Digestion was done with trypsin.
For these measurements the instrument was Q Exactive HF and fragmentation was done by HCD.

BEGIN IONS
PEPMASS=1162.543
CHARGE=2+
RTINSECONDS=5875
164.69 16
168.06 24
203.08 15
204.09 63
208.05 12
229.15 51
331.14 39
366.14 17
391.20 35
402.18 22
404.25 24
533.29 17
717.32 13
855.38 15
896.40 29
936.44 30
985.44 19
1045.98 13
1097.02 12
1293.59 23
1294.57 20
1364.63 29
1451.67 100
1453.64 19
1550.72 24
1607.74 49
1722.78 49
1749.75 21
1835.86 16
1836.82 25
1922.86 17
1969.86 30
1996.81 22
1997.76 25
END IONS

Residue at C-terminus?
Lysine (K)

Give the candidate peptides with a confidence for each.
#1 MAQASLDGVSADEINSMAEAVSK (99%)

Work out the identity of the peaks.
404.25 y4, 533.29 y5, 936.44 y9, 1293.59 y12, 1364.63 y13, 1451.67 y14, 1550.72 y15, 1607.74 y16, 1722.78 y17, 1835.86 y18, 1922.86 y19, 1097.02 y22^2+, 203.08 b2, 331.14 b3, 402.18 b4, 717.32 b7

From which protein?
Uncharacterized protein (JAZ07_14205, A0A9E4P3A0, Candidatus Thiodiazotropha), residues 88 to 110.